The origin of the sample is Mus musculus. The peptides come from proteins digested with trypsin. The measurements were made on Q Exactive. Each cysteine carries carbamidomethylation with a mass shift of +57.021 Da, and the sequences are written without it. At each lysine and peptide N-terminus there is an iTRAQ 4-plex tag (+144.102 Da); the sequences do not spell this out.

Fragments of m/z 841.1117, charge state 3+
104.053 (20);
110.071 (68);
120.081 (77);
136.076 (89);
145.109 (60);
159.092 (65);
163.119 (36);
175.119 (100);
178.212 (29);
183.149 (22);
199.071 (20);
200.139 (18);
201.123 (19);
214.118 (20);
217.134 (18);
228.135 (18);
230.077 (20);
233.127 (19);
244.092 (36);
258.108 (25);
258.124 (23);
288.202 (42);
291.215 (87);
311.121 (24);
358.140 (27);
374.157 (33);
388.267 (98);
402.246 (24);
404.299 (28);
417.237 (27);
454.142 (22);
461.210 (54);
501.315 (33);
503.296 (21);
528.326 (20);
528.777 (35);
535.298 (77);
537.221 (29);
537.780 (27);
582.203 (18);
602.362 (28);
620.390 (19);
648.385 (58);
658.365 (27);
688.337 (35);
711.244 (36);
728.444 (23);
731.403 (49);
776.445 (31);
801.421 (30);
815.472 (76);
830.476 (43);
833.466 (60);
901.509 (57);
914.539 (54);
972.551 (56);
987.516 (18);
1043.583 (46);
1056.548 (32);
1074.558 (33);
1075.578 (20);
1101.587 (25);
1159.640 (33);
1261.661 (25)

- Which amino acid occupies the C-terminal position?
  Residue: arginine (R).

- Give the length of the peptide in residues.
  21 residues.

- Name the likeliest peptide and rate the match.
  1) LYNIQGIEGQSMEVSNIVNIR | almost certain, 99%

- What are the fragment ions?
  104.053: immonium M; 136.076: immonium Y; 145.109: tag ion; 175.119: y1+; 288.202: y2+; 402.246: y3+; 501.315: y4+; 535.298: b3+; 620.390: a4+; 648.385: b4+; 728.444: y6+; 776.445: b5+; 815.472: y7+; 833.466: b6+; 914.539: y8+; 1043.583: y9+; 1075.578: b8+; 1261.661: y11+

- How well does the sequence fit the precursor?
  That is an error of +0.2 ppm, since the calculated m/z is 841.1115.